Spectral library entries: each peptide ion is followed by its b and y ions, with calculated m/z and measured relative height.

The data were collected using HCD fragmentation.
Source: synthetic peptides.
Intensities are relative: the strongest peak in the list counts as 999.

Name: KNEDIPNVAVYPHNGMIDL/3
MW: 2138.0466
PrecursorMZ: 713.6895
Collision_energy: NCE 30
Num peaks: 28
132.102 599 y1
247.129 859 y2
349.179 90 b6²⁺
360.213 40 y3
406.201 170 b7²⁺
455.735 340 b8²⁺
487.215 190 b4
491.253 130 y4
530.250 70 y9²⁺
540.788 50 b10²⁺
600.299 919 b5
622.320 60 b11²⁺
739.375 70 b13²⁺
796.397 60 b14²⁺
799.377 260 y7
811.394 999 b7
824.908 180 b15²⁺
890.428 210 b16²⁺
896.429 619 y8
910.463 320 b8
946.970 110 b17²⁺
981.500 370 b9
1004.483 180 b18²⁺
1059.493 280 y9
1080.568 270 b10
1158.561 230 y10
1229.598 130 y11
1243.632 110 b11

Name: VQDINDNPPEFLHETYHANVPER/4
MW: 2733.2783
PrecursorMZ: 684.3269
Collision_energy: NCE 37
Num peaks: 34
175.119 407 y1
228.134 662 b2
343.161 883 b3
401.214 697 y3
411.714 256 y7²⁺
451.550 46 y11³⁺
456.245 58 b4
493.246 46 y8²⁺
500.283 197 y4
543.770 58 y9²⁺
581.281 23 y14³⁺
608.291 105 y10²⁺
613.632 244 y15³⁺
614.326 546 y5
645.983 569 y16³⁺
676.821 441 y11²⁺
685.363 837 y6
733.363 209 y12²⁺
799.358 46 b7
806.897 267 y13²⁺
822.422 465 y7
836.391 23 y21³⁺
871.418 139 y14²⁺
919.945 848 y15²⁺
968.471 999 y16²⁺
985.485 256 y8
1025.493 81 y17²⁺
1083.006 35 y18²⁺
1086.533 441 y9
1215.575 407 y10
1352.634 383 y11
1465.718 93 y12
1612.787 23 y13
1838.882 46 y15

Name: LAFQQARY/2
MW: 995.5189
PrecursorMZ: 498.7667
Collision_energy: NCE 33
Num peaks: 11
182.081 50 y1
185.128 260 b2
332.197 30 b3
333.172 30 y5²⁺
338.182 80 y2
406.706 80 y6²⁺
409.219 220 y3
537.278 639 y4
665.337 639 y5
812.405 999 y6
883.442 599 y7